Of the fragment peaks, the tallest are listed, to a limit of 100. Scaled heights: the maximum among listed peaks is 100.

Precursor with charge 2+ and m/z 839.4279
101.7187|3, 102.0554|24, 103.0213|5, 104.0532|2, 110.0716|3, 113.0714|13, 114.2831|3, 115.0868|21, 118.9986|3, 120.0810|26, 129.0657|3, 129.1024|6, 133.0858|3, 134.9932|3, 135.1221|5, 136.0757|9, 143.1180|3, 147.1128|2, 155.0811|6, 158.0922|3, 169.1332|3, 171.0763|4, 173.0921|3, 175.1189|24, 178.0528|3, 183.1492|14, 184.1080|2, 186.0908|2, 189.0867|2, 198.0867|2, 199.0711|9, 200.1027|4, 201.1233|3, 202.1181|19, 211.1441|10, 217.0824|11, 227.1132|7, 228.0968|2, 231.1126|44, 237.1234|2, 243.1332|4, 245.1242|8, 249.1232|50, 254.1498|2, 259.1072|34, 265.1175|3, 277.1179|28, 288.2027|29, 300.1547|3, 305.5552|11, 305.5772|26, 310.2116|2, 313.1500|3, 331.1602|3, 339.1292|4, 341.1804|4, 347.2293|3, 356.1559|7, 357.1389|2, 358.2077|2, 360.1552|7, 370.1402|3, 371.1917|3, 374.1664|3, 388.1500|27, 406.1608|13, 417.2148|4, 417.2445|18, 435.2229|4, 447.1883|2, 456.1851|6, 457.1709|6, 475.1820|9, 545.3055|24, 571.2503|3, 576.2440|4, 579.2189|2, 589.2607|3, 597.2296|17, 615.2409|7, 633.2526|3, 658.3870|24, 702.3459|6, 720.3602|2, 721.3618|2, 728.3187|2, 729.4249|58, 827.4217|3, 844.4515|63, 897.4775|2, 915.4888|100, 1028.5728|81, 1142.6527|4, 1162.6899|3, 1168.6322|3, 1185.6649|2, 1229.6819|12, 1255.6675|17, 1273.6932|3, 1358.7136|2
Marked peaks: 175.1189 y1; 288.2027 y2; 417.2445 y3; 545.3055 y4; 658.3870 y5; 729.4249 y6; 844.4515 y7; 915.4888 y8; 1028.5728 y9; 1185.6649 y10; 277.1179 b2; 406.1608 b3; 158.0922 y1-NH3; 827.4217 y7-NH3; 897.4775 y8-H2O; 1168.6322 y10-NH3; 1255.6675 y11-NH3; 259.1072 b2-H2O; 388.1500 b3-H2O; 475.1820 b4-H2O; 633.2526 b5-NH3; 102.0554 a1; 249.1232 a2; 189.0867 ES-CO internal; 199.0711 ES-H2O internal; 217.0824 ES internal; 227.1132 SR[+0.9840]-H2O internal; 243.1332 EL internal; 245.1242 SR[+0.9840] internal; 300.1547 LAD internal; 356.1559 ESR[+0.9840]-H2O internal; 358.2077 SR[+0.9840]L internal; 371.1917 LQE internal; 374.1664 ESR[+0.9840] internal; 120.0810 immonium F
Likeliest peptide: EFESR[+0.9840]LADALQELR, 99%
Protein: Prelamin-A/C (Lmna, P48678)
Protein positions: 236-249
Observed mass: 1676.841 Da

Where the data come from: Sample species: Mus musculus. Sample conditions: treatment: pulsed SILAC heavy lysine diet. enzyme=trypsin. Fragmentation by HCD.